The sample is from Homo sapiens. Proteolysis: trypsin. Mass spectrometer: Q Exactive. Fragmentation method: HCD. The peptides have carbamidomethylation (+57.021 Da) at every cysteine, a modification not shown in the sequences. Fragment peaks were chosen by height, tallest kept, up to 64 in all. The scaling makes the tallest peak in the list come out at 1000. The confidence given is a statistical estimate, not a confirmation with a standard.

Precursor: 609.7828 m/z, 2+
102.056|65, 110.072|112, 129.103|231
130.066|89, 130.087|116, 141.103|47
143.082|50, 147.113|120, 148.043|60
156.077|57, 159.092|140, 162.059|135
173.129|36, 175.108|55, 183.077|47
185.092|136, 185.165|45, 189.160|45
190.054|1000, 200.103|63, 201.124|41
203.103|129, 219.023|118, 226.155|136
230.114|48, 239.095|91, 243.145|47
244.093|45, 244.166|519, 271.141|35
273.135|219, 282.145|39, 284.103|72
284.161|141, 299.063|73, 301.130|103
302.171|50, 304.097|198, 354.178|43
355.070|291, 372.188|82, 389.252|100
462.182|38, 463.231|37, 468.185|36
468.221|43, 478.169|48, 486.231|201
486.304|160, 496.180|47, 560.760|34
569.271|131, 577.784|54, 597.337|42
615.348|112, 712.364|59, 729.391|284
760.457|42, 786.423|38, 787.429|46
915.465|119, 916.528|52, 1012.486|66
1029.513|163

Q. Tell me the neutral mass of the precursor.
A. 1217.551 Da, obtained as 2 × (m/z − 1.00728).

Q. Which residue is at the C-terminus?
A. K, lysine.

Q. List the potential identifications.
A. (ac)-M(ox)NWNEK(gg)PK
Confidence: 99%

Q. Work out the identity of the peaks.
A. 190.05 (b1+), 244.17 (y2+), 729.39 (y5+), 129.10 (y1-H2O+), 273.14 (internal-NW-CO), 486.23 (internal-NEK(gg)), 304.10 (b2+), 1029.51 (y7+), 486.30 (y3+), 159.09 (immonium W), 226.16 (y2-H2O+), 162.06 (a1+), 147.11 (y1+), 915.47 (y6+), 130.09 (y1-NH3+), 615.35 (y4+), 301.13 (internal-NW), 372.19 (internal-EK(gg)), 1012.49 (y7-NH3+), 102.06 (immonium E), 712.36 (y5-NH3+), 577.78 (prec-CH4SO++), 244.09 (internal-NE), 354.18 (internal-EK(gg)-H2O), 468.22 (internal-NEK(gg)-H2O), 597.34 (y4-H2O+), 462.18 (a3+)